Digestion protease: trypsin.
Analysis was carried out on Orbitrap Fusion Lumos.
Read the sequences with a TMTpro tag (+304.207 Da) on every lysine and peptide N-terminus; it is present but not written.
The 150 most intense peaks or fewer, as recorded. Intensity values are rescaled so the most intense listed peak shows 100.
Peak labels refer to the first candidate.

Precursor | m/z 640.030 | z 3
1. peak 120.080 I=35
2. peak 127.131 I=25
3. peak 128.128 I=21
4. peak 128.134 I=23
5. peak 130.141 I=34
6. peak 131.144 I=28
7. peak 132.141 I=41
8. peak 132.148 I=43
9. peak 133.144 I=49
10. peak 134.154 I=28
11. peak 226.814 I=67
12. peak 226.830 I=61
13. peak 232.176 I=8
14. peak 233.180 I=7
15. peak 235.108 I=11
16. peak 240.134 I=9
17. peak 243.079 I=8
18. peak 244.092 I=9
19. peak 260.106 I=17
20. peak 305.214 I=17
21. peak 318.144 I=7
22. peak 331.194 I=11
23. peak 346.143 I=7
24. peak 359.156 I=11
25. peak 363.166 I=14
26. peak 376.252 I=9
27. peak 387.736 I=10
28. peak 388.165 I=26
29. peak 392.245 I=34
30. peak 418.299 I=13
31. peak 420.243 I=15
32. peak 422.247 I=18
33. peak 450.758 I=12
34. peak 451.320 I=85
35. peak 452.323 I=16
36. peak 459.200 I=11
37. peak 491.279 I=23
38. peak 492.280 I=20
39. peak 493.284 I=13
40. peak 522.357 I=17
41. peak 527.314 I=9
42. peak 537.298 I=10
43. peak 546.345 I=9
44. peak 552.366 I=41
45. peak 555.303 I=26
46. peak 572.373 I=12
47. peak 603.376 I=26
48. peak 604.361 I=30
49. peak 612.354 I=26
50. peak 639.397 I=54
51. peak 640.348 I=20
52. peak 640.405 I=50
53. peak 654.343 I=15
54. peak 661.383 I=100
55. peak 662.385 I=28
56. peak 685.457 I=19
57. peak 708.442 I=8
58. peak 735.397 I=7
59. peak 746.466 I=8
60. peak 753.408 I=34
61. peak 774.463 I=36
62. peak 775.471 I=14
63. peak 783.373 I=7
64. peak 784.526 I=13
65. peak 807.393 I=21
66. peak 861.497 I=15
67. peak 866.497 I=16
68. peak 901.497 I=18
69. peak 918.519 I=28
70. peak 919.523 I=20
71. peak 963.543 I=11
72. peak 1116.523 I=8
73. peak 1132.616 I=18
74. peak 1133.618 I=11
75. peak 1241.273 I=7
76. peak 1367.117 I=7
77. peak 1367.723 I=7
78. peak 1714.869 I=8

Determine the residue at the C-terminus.
The residue is lysine (K).

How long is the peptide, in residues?
The peptide has 13 residues.

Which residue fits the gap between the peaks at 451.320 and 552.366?
Spacing 101.046 -> threonine (T), residue mass 101.048.

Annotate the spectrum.
y1	451.320
y2	552.366
y5	901.497
b1	420.243
b2	491.279
b3	604.361
b4	661.383
b5	774.463
b6	861.497
b7	918.519
b9	1132.616
a1	392.245
int FS	235.108
int SGVD	359.156
imm(F)	120.080
cleaved tag	305.214
tag reporter	127.131
tag reporter	128.128
tag reporter	128.134
tag reporter	130.141
tag reporter	131.144
tag reporter	132.141
tag reporter	132.148
tag reporter	133.144
tag reporter	134.154
y1 isotope	452.323
b4 isotope	662.385
b5 isotope	775.471
b7 isotope	919.523
b9 isotope	1133.618

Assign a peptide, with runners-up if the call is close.
1. DALGLSGVDFSTK (confidence 0.99)

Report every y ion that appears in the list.
y1, y2 and y5.

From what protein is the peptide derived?
Flagellin (fliC5, Q6H8R3), residues 172 to 184.

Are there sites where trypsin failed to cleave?
Missed sites: 0.

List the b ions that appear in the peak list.
b1, b2, b3, b4, b5, b6, b7 and b9.